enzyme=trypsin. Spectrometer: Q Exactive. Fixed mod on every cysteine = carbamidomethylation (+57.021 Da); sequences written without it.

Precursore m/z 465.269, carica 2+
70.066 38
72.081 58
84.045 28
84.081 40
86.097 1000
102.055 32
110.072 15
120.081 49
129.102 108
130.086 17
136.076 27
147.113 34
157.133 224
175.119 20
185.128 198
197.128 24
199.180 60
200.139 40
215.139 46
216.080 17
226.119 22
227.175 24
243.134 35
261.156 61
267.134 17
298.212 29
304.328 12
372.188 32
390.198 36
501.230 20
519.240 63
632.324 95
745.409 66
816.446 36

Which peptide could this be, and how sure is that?
LALLEENK 0.99

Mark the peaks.
Imm-E-H2O = 84.045, Imm-K-NH3 = 84.081, Imm-L/I = 86.097, Imm-E = 102.055, y1-H2O = 129.102, y1-NH3 = 130.086, y1 = 147.113, a2 = 157.133, b2 = 185.128, internal-LL-CO = 199.180, internal-LE-CO = 215.139, internal-LL = 227.175, internal-LE = 243.134, y2 = 261.156, b3 = 298.212, y3-H2O = 372.188, y3 = 390.198, y4-H2O = 501.230, y4 = 519.240, y5 = 632.324, y6 = 745.409, y7 = 816.446

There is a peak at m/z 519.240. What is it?
The signal at m/z 519.240 corresponds to y4, namely the last 4 residues (EENK), charge 1+.

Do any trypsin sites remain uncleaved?
Missed cleavages: none.